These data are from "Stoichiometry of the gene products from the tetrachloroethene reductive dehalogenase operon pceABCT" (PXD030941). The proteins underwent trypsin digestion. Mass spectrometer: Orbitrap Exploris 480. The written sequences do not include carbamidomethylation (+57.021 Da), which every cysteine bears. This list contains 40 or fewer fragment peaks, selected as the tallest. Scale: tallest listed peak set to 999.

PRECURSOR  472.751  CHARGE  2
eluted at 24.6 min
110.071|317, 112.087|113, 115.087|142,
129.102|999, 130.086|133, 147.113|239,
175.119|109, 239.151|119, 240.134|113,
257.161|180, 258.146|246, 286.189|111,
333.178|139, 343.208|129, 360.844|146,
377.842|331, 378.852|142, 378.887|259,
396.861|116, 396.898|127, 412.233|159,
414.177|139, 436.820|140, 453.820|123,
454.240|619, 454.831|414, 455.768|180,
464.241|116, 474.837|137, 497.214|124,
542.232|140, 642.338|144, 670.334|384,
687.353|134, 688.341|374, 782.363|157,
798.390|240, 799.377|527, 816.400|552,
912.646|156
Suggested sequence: KQEFHQK
Match probability: 0.99
Theoretical neutral mass: 943.4876 Da; Cleavages seen: 5 of 6; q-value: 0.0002; Measured neutral mass: 943.487 Da; Termini: one end was not made by the enzyme; Order not shown by the fragments: E3-F4
Peak identities: y1-H2O at 129.102, y6 at 816.400, y6-NH3 at 799.377, b5 at 670.334, y5 at 688.341, immonium H at 110.071, y2-NH3 at 258.146, b6 at 798.390, y1 at 147.113, b2 at 257.161, y3 at 412.233, a5 at 642.338, int(EFH) at 414.177, y1-NH3 at 130.086, b2-H2O at 239.151, precursor-NH3²⁺ at 464.241, b2-NH3 at 240.134